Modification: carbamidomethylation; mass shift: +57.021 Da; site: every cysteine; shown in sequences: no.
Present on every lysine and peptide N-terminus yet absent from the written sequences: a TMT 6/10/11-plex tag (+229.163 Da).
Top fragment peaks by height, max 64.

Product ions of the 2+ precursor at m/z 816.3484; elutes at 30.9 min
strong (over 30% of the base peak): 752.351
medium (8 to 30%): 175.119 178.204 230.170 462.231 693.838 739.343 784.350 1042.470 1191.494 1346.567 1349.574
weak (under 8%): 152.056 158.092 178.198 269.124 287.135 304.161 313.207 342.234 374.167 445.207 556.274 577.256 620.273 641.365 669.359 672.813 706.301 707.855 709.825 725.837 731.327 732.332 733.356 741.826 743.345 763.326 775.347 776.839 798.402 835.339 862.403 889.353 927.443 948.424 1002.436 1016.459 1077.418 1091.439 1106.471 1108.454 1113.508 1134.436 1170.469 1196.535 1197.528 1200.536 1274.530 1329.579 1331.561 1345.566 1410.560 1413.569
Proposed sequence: M(+15.99)M(+15.99)CLEEDASER
Match confidence: confident
Modifications: oxidation on M1 and oxidation on M2
Chemical formula: C60[13C]4H107N16[15N]O26S3
Calculated mass: 1630.6840 Da
Matched intensity: 29%
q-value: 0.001
From protein: Solute carrier family 22 member 1 (Slc22a1, O08966)
Precursor neutral mass: 1630.682 Da
Residues whose order the peaks leave open: M1-M2, A8-S9
Peak labels: 158.09: y1-NH3, 175.12: y1, 230.17: whole tag, 287.14: y2-NH3, 304.16: y2, 374.17: y3-NH3, 445.21: y4-NH3, 462.23: y4, 577.26: y5, 620.27: b3-CH4SO, 706.30: y6, 733.36: b4-CH4SO, 784.35: precursor-CH4SO 2+, 835.34: y7, 862.40: b5-CH4SO, 948.42: y8, 1091.44: y9-NH3, 1106.47: b7-CH4SO, 1108.45: y9, 1170.47: b7, 1191.49: y10-CH4SO

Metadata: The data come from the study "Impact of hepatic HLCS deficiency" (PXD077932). Material from Mus musculus was analysed. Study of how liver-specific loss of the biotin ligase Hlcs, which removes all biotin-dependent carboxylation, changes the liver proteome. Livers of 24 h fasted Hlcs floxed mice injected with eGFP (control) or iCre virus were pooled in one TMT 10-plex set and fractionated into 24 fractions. Protein cleavage by trypsin. These are HCD spectra acquired on Orbitrap Fusion Lumos.